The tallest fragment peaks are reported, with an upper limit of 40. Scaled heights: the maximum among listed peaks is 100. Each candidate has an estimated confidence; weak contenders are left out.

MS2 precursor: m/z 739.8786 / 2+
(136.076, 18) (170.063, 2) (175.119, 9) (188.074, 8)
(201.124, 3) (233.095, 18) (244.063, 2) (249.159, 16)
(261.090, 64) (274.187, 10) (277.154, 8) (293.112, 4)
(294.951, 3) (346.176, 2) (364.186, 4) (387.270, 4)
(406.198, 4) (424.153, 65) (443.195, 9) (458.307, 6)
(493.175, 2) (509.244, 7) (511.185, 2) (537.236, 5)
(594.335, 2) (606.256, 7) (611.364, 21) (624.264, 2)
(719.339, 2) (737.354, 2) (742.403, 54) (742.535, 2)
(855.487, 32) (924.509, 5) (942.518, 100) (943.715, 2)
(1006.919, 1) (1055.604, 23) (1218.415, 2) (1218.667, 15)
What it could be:
* MEYLSLM(ox)HAIVR: 50%
* MEYLSLMH(ox)AIVR: 45%
Protein's organism: Homo sapiens
Observed mass: 1477.743 Da
Assigned peaks, taking the likeliest candidate: 175.12 [y1], 274.19 [y2], 387.27 [y3], 458.31 [y4], 742.40 [y6], 855.49 [y7], 942.52 [y8], 1055.60 [y9], 1218.67 [y10], 261.09 [b2], 424.15 [b3], 537.24 [b4], 624.26 [b5], 737.35 [b6], 924.51 [y8-H2O], 606.26 [b5-H2O], 719.34 [b6-H2O], 233.10 [a2], 509.24 [a4], 201.12 [int(LS)], 249.16 [int(YL-CO)], 277.15 [int(YL)], 293.11 [int(EY)], 346.18 [int(YLS-H2O)], 364.19 [int(YLS)], 406.20 [int(EYL)], 136.08 [Imm-Y]

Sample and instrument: Taxonomy: Homo sapiens. The protease used was trypsin. The technique used to fragment the peptides was HCD.